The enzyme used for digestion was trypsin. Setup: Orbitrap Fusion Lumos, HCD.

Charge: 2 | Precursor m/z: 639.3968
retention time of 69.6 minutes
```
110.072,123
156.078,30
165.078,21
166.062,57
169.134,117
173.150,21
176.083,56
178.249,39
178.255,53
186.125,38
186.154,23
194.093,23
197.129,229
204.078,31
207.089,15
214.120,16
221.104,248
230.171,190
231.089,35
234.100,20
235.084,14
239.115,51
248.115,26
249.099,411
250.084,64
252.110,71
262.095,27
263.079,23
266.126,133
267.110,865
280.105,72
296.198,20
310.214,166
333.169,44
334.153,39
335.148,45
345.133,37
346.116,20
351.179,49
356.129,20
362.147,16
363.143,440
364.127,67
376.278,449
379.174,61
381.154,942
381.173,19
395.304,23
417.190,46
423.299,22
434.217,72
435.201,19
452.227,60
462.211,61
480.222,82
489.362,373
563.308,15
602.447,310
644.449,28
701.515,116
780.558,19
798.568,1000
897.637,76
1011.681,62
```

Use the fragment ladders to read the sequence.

The precursor sits at m/z 639.3968 with charge 2+, so the neutral mass is 1276.779 Da.

y series, read from the C-terminus, starting from water plus a proton (19.018):
y1 376.278: +357.260 = K(+229.16)
y2 489.362: +113.084 = L/I
y3 602.447: +113.085 = L/I
y4 701.515: +99.068 = V
y5 798.568: +97.053 = P
y6 897.637: +99.069 = V
y7 1011.681: +114.044 = N
Remaining mass between the last y ion and MH+: 266.11 = possibly E + H (order not shown)

We read the b series from the N-terminus, starting from a proton (1.007):
b2 267.110: +266.103 = possibly E + H (order not shown)
b3 381.154: +114.044 = N
b4 480.222: +99.068 = V

From these steps alone: <gap 266.103>NVPVLLK[TMT6plex]. L = Leu or Ile.

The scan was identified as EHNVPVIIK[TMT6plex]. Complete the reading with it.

EH weighs 266.102, for the gap of 266.103.
Calculated mass 1276.771 Da; observed 1276.779 Da.

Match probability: 99%
Identified fragments: y5 = 798.57 | b3 = 381.15 | b2 = 267.11 | y1 = 376.28 | b3-H2O = 363.14 | b2-H2O = 249.10 | y2 = 489.36 | y3 = 602.45 | int(VP) = 197.13 | cleaved tag = 230.17 | int(PVI) = 310.21 | imm(H) = 110.07 | int(VP-CO) = 169.13 | y4 = 701.52 | b4 = 480.22 | y6 = 897.64 | int(HN) = 252.11 | b3-NH3 = 364.13 | y7 = 1011.68 | b4-H2O = 462.21 | a4 = 452.23 | a2 = 239.12 | int(HNV) = 351.18 | int(NV-CO) = 186.13 | int(PVII) = 423.30 | int(VPV) = 296.20 | int(NV) = 214.12